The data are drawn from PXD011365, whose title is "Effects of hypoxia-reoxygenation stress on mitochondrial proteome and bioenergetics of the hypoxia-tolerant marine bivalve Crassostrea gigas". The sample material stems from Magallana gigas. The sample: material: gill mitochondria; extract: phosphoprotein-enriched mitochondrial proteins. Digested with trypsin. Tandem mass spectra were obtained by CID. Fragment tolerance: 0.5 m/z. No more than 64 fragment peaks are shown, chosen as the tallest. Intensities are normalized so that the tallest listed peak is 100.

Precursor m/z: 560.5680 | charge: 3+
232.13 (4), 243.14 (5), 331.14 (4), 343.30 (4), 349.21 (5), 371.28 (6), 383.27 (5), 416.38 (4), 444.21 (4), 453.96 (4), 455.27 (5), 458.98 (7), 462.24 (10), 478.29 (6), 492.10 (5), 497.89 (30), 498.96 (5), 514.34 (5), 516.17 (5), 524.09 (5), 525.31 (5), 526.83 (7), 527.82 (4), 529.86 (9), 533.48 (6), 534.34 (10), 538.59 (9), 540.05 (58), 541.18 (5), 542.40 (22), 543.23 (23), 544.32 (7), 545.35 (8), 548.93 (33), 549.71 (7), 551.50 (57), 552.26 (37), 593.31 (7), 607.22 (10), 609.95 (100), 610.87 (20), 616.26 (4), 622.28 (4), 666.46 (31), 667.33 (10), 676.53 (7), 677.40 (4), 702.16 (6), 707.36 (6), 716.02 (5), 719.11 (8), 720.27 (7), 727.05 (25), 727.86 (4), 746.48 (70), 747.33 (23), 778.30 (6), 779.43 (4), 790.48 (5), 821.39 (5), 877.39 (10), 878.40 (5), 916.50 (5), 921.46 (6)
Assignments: 232.13 (y2 +GR), 622.28 (y5 +C(cam)DN(deam)), 666.46 (y11++), 746.48 (y12++ +C(cam)), 349.21 (b3 +TSC(cam)), 921.46 (b8), 529.86 (b9++ +H), 331.14 (b3-H2O), 462.24 (y4 or b4), 609.95 (y10++ or b10++)
Interpretation: TSC(cam)LPQSFHC(cam)DN(deam)GR 95%
Modifications: carbamidomethylation on C3, carbamidomethylation on C10 and deamidation on N12
Formula: C67H102N22O25S2
Mass error: -0.4 ppm
Intensity explained: 29%
Bond coverage: 5 of 13
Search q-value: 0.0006
Measured neutral mass: 1678.682 Da